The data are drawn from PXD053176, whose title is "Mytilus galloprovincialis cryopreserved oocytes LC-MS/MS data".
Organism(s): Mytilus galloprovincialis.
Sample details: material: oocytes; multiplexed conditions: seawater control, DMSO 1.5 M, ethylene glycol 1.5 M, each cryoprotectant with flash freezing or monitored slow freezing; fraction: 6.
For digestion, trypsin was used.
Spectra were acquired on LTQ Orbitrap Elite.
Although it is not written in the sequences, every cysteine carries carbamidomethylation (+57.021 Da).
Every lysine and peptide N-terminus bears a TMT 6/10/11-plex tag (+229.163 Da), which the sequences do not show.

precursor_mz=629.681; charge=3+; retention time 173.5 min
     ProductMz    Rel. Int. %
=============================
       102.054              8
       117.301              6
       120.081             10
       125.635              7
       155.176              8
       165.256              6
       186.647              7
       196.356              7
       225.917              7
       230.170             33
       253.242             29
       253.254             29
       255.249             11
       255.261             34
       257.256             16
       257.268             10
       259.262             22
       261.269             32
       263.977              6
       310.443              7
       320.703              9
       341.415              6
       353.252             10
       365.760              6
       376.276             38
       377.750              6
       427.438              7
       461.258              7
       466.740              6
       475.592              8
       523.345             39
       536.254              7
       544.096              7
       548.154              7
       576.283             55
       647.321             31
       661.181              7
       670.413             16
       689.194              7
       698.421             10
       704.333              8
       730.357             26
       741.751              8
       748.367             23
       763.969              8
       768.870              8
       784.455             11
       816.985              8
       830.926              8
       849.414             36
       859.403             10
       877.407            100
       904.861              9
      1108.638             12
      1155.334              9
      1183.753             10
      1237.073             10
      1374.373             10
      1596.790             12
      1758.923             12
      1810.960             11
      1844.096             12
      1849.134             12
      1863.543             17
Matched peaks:
- 376.276: y1 +K
- 523.345: y2 +F
- 670.413: y3 +F
- 784.455: y4 +N
- 461.258: b3 +SGS
- 576.283: b4 +D
- 647.321: b5 +A
- 748.367: b6 +T
- 877.407: b7 +E
- 730.357: b6-H2O
- 859.403: b7-H2O
- 849.414: a7
- 102.054: imm. E
- 120.081: imm. F
- 230.170: cleaved tag
Assignment: SGSDATEILNFFK, 0.99
Modified residues: only the fixed ones
Chemical formula: C80[13C]8H137N17[15N]2O26
Matched intensity: 46%
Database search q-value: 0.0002
Protein's organism: Mytilus galloprovincialis
Neutral mass: 1886.021 Da